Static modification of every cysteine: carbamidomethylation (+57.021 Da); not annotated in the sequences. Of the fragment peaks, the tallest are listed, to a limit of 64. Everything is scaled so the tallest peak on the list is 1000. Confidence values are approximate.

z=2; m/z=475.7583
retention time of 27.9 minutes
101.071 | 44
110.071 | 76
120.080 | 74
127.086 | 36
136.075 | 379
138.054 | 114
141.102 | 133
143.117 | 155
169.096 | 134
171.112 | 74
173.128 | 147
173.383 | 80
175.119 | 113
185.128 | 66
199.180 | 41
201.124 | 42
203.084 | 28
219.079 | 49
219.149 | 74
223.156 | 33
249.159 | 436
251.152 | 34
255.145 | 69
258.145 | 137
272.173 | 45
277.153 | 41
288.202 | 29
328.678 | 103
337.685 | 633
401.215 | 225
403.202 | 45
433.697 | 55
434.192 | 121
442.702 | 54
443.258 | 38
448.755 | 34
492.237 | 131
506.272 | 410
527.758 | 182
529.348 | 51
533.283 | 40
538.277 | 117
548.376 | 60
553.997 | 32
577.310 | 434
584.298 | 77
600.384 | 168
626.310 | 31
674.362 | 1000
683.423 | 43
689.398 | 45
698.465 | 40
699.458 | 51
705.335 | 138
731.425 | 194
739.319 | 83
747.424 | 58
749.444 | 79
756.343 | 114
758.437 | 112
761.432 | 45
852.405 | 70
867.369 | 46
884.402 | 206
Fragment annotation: 175.12 (y1 +R) | 272.17 (y2 +P) | 506.27 (y4 +SF) | 577.31 (y5 +A) | 674.36 (y6 +P) | 337.69 (y6^2+) | 277.15 (b2 +YL) | 255.15 (y2-NH3) | 328.68 (y6-H2O^2+) | 249.16 (a2) | 141.10 (int(PA-CO)) | 169.10 (int(PA)) | 120.08 (immonium F) | 136.08 (immonium Y)
Call: YLPASFPR (0.95)
Chemical formula: C46H67N11O11
Calculated monoisotopic mass: 949.5022 Da
Backbone bonds with an ion: 5 of 7
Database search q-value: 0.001
Protein: ATP-dependent zinc metalloprotease FtsH (ftsH2, A0A0D8FQF6)
Protein positions: 617-624
Species: Ferrimicrobium acidiphilum
Order not fixed by the main ion series: Y1-L2, S5-F6

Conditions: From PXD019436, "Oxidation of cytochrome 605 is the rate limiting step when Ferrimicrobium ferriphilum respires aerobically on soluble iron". The origin of the sample is Ferrimicrobium acidiphilum DSM 19497. Proteins were subjected to digestion with trypsin. The mass spectrometer used was Orbitrap Fusion, with HCD as the fragmentation method.